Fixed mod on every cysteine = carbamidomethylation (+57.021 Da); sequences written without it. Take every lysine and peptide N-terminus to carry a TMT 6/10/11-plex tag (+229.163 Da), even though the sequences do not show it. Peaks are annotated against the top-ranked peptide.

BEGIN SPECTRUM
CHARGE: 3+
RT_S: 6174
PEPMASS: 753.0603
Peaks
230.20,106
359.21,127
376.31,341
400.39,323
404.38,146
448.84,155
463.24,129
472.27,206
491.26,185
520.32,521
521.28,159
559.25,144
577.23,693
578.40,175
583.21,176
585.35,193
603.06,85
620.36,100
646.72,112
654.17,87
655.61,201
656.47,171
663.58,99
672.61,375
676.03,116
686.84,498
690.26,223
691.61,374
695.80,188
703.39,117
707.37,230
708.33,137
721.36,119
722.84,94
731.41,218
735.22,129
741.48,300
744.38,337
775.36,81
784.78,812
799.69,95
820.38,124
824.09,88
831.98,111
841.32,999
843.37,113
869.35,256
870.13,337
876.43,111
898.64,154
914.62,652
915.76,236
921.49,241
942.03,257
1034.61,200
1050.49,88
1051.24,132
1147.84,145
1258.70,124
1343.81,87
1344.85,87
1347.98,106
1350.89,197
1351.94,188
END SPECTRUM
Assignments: 376.31 -> y4+, 463.24 -> y5+ +S, 520.32 -> y6+ +G, 577.23 -> y7+ +G, 876.43 -> y10+ +DAI, 1343.81 -> y15+, 672.61 -> y15++, 400.39 -> b2+ +AV, 914.62 -> b8+, 620.36 -> b11++ +PLD, 691.61 -> b13++ +AA, 784.78 -> b15++ +DA, 841.32 -> b16++ +I, 359.21 -> y4-NH3+, 663.58 -> y15-H2O++, 521.28 -> y6+ isotope, 578.40 -> y7+ isotope, 915.76 -> b8+ isotope, 1344.85 -> y15+ isotope
Putative IDs:
#1 AVPSASTAPLDAADAIGGSGGSR, fairly high
Mods: only the fixed ones
Calculated monoisotopic mass: 2256.1549 Da
Mass error: +1.8 ppm
Matched intensity: 45%
Bonds covered: 9 of 22
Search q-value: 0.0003
Precursor neutral mass: 2256.159 Da
Order not fixed by the main ion series: A1-V2, P3-A8, P9-D11, D14-A15, G20-R23

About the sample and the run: Species: Paratrimastix pyriformis. Sample conditions: material: cells; tmt channels: differential centrifugation subcellular fractions (LOPIT). Digestion was done with trypsin. MS instrument: Orbitrap Fusion | fragmentation: CID. The fragment scans are low resolution (about ±0.5 m/z).